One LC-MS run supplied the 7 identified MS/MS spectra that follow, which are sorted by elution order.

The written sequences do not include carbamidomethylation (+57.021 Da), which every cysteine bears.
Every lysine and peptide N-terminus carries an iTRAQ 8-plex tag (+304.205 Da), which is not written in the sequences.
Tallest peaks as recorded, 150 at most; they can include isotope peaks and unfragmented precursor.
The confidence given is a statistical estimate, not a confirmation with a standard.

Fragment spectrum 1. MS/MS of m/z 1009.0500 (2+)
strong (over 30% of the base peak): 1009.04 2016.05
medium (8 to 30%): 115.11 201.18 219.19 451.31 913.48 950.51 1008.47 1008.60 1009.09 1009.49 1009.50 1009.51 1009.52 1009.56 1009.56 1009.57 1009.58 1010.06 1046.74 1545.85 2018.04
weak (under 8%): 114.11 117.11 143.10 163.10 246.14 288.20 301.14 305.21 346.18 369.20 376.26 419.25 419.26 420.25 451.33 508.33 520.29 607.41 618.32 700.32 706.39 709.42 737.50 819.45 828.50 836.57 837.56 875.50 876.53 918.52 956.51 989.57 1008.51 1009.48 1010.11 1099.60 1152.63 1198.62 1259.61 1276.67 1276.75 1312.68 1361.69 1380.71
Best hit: NTWIVADGFSGNK
Confidence: 0.90
Mods: only the fixed ones
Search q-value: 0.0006
Fragment matches:
114.11 reporter ion
115.11 reporter ion
117.11 reporter ion
305.21 intact tag
419.26 b1
451.31 y1
520.29 b2
706.39 b3
709.42 y4
819.45 b4
913.48 y6
918.52 b5
989.57 b6
1009.04 precursor++
1198.62 y9

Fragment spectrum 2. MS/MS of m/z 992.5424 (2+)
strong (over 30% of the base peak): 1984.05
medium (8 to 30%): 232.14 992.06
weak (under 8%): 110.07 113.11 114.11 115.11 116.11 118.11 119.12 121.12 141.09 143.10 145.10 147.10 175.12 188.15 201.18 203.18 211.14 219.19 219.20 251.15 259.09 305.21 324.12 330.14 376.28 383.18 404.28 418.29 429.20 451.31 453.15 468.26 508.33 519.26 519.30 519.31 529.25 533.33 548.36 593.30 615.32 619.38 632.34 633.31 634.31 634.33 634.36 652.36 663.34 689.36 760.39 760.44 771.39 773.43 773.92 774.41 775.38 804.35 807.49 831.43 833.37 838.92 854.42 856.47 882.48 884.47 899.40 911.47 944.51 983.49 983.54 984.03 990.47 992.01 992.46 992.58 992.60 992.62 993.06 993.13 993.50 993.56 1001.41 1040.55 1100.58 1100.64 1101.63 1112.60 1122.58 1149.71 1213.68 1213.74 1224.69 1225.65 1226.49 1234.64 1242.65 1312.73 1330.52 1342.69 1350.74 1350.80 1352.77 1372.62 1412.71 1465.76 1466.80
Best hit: VDDHIGVAIAGLTADGR
Confidence: 0.99
Mods: only the fixed ones
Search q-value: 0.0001
Fragment matches:
110.07 H immonium
113.11 reporter ion
114.11 reporter ion
115.11 reporter ion
116.11 reporter ion
118.11 reporter ion
119.12 reporter ion
121.12 reporter ion
175.12 y1
232.14 y2
330.14 y3-NH3
376.28 a1
404.28 b1
519.31 b2
632.34 y6
634.33 b3
689.36 y7
760.39 y8
771.39 b4
884.47 b5
944.51 y10
983.54 precursor-H2O++
984.03 precursor-NH3++
1040.55 b7
1100.58 y12
1213.68 y13
1224.69 b9
1350.74 y14
1465.76 y15
1984.05 precursor

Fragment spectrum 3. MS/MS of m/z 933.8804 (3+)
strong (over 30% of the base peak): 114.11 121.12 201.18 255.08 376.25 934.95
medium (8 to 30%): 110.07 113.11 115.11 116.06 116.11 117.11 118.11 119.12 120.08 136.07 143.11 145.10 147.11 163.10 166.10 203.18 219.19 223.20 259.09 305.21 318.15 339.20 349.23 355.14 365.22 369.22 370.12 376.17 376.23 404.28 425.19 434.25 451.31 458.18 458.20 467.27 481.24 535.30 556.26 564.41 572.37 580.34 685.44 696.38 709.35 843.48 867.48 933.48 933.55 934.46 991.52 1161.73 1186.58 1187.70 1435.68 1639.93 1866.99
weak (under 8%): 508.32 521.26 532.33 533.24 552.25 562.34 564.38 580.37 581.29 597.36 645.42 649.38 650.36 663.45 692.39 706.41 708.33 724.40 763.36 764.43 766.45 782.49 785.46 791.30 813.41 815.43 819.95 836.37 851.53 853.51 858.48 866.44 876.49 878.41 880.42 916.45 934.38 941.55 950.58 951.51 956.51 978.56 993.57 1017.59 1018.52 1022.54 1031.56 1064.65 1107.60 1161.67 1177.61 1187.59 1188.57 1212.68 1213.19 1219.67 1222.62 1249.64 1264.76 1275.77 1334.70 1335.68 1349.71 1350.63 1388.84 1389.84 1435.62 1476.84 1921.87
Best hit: APVLFQGIGHSLNPSNSLVLK
Confidence: 0.90
Mods: only the fixed ones
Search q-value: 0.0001
From protein: Dolichyl-diphosphooligosaccharide--protein glycosyltransferase 48 kDa subunit (Ahy_B03g068147, A0A445A8R7)
Fragment matches:
110.07 H immonium
113.11 reporter ion
114.11 reporter ion
115.11 reporter ion
116.11 reporter ion
117.11 reporter ion
118.11 reporter ion
119.12 reporter ion
121.12 reporter ion
376.25 b1
451.31 y1
564.41 y2
572.37 b3
685.44 b4
706.41 b11++
819.95 b13++
1017.59 b7
1064.65 y7
1161.73 y8
1187.70 b9
1212.68 y20++
1213.19 y20++ isotope
1275.77 y9
1388.84 y10
1389.84 y10 isotope

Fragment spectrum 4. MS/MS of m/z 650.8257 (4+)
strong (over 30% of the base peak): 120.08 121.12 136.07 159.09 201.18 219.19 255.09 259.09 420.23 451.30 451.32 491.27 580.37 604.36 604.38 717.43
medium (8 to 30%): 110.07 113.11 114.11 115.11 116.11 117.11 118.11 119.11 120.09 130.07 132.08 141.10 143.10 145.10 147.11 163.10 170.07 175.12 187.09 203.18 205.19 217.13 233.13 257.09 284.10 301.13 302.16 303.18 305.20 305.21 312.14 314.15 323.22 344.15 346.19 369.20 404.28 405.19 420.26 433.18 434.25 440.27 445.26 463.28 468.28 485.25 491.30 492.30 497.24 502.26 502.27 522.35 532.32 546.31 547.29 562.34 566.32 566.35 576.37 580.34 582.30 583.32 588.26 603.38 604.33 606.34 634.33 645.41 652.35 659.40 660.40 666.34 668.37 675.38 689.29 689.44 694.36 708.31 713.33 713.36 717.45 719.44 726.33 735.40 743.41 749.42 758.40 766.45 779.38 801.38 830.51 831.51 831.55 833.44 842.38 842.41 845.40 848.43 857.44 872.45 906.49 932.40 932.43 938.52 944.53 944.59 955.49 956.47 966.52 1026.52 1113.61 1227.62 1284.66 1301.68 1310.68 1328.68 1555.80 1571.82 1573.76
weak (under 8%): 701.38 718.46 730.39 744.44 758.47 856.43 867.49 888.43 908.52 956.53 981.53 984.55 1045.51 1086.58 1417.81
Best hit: YNMELAPFSDFNTSLDK
Confidence: 0.99
Mods: only the fixed ones
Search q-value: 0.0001
From protein: Enoyl-[acyl-carrier-protein] reductase, mitochondrial (Ahy_A08g039246, A0A445BVQ2)
Fragment matches:
113.11 reporter ion
114.11 reporter ion
115.11 reporter ion
116.11 reporter ion
117.11 reporter ion
118.11 reporter ion
119.11 reporter ion
121.12 reporter ion
136.07 Y immonium
305.21 intact tag
434.25 y5++
451.32 y1
468.28 b1
491.27 y6++
566.35 y2
713.36 b3
730.39 y10-H2O++
749.42 y4-NH3
766.45 y4
779.38 y11-NH3++
842.41 b4
955.49 b5
1026.52 b6

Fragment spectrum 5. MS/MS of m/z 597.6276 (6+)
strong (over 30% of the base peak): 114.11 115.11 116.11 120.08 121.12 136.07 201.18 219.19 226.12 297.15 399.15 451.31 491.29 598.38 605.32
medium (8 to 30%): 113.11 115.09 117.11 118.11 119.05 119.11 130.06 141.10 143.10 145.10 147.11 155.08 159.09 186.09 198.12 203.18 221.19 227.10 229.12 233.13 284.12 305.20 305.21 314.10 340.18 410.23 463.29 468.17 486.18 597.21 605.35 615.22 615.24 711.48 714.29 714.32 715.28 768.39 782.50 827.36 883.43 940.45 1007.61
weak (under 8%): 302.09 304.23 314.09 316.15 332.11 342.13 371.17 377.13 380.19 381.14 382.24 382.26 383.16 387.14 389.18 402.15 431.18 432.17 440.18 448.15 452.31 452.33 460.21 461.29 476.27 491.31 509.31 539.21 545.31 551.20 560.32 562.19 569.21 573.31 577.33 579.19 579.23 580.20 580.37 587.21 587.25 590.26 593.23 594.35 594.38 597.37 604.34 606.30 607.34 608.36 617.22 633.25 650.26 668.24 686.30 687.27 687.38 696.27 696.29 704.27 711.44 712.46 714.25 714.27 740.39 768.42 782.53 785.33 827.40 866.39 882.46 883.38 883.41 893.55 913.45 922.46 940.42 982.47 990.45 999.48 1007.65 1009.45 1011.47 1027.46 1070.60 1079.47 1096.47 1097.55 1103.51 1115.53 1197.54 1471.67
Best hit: WNYDGSSTGQAPGEDSEVILYPQAIFK
Confidence: 0.90
Mods: only the fixed ones
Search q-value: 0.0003
Fragment matches:
113.11 reporter ion
114.11 reporter ion
115.11 reporter ion
116.11 reporter ion
117.11 reporter ion
118.11 reporter ion
119.11 reporter ion
121.12 reporter ion
136.07 Y immonium
159.09 W immonium
226.12 int APG
284.12 int PGE
297.15 int QAP
302.09 int GED
305.21 intact tag
332.11 int EDS
389.18 int YPQ
399.15 int PGED
410.23 int PQAI
451.31 y1
463.29 a1
491.29 b1
577.33 a2
580.37 y2-H2O
605.35 b2
615.22 int PGEDSE
711.48 y3
740.39 a3
768.39 b3
782.50 y4
866.39 b4-NH3
883.43 b4
893.55 y5-NH3
940.45 b5
999.48 a6
1007.61 y6
1009.45 b6-H2O
1027.46 b6
1096.47 b7-H2O
1197.54 b8-H2O
1471.67 b11

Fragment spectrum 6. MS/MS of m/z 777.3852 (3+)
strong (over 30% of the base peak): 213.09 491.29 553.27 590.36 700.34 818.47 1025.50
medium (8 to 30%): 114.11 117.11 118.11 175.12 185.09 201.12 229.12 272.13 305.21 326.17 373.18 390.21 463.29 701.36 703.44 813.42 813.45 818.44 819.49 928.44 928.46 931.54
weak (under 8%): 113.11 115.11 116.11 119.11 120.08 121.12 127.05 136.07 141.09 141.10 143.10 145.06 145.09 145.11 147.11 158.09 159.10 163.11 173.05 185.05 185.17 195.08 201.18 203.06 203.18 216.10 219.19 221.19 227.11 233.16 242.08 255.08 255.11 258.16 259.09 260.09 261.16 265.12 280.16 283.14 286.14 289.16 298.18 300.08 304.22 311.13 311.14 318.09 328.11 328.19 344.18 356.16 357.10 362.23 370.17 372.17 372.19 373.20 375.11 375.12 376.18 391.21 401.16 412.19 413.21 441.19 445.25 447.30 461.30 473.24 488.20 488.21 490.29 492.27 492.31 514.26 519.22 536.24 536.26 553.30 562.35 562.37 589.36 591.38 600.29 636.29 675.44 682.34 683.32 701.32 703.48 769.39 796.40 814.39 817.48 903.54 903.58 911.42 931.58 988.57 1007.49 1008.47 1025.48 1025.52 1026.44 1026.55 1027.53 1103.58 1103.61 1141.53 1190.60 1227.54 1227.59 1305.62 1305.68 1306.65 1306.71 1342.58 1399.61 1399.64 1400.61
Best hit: WVLDIGDSDPDIFYTNR
Confidence: 0.99
Mods: only the fixed ones
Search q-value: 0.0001
From protein: Beta-amylase (Ahy_A03g015471, A0A445E0P5)
Fragment matches:
113.11 reporter ion
114.11 reporter ion
115.11 reporter ion
116.11 reporter ion
117.11 reporter ion
118.11 reporter ion
119.11 reporter ion
121.12 reporter ion
136.07 Y immonium
145.06 int GD-CO
158.09 y1-NH3
173.05 int GD
175.12 y1
185.05 int DS-H2O
185.09 int DP-CO
201.12 int LD-CO
203.06 int DS
213.09 int DP
216.10 int TN
229.12 int LD
233.16 int IF-CO
242.08 int GDS-H2O
260.09 int GDS
261.16 int IF
265.12 int YT
272.13 y2-NH3
286.14 int DIG
289.16 y2
300.08 int DSD-H2O
305.21 intact tag
318.09 int DSD
326.17 int PDI
328.11 int DPD
328.19 int VLD
372.19 y3-H2O
373.18 y3-NH3
375.11 int GDSD
390.21 y3
401.16 int DIGD
463.29 a1
473.24 int PDIF
491.29 b1
536.24 y4-NH3
553.27 y4
562.37 a2
590.36 b2
675.44 a3
682.34 y5-H2O
683.32 y5-NH3
700.34 y5
703.44 b3
796.40 y6-NH3
813.42 y6
818.47 b4
911.42 y7-NH3
928.44 y7
931.54 b5
988.57 b6
1007.49 y8-H2O
1008.47 y8-NH3
1025.50 y8
1103.61 b7
1227.59 y10
1305.68 b9
1342.58 y11
1399.61 y12
1400.61 y12 isotope

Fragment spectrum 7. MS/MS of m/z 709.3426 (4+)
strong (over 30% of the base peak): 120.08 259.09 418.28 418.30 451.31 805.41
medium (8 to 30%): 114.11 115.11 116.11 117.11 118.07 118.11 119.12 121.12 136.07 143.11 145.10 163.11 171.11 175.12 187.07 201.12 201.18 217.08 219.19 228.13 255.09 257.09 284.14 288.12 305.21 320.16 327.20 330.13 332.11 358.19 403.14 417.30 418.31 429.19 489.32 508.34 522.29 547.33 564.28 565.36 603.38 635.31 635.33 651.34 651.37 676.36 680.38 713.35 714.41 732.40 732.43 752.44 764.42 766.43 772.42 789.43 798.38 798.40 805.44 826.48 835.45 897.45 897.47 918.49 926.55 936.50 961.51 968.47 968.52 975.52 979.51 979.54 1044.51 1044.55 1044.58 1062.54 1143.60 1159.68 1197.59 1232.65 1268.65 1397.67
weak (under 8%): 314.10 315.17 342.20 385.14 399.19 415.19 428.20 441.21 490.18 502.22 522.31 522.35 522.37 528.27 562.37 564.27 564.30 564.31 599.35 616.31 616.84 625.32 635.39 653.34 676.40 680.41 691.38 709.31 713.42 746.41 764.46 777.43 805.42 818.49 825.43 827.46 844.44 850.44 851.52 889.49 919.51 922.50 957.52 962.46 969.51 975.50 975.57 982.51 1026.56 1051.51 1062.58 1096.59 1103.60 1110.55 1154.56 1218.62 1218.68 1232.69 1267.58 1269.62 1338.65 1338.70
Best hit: LANEGFDTDAVEASMNTIEFSLR
Confidence: 0.99
Mods: only the fixed ones
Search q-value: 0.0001
Fragment matches:
114.11 reporter ion
115.11 reporter ion
116.11 reporter ion
117.11 reporter ion
118.11 reporter ion
119.12 reporter ion
121.12 reporter ion
175.12 y1
305.21 intact tag
418.30 b1
489.32 b2
522.29 y4
603.38 b3
651.34 y5
714.41 b4-H2O
732.43 b4
746.41 y6-H2O
764.42 y6
772.42 b5-NH3
789.43 b5
918.49 b6-H2O
936.50 b6
961.51 y8-H2O
979.51 y8
1110.55 y9
1197.59 y10
1268.65 y11
1338.65 b10
1397.67 y12

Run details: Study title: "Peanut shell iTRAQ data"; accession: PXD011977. The sample derives from Arachis hypogaea. Conditions of this sample: run type: fraction series; material: shell; extract: high-pH reversed-phase peptide fraction; itraq channels: mixed treatment conditions. The proteins were cleaved with trypsin. Instrument: TripleTOF 5600.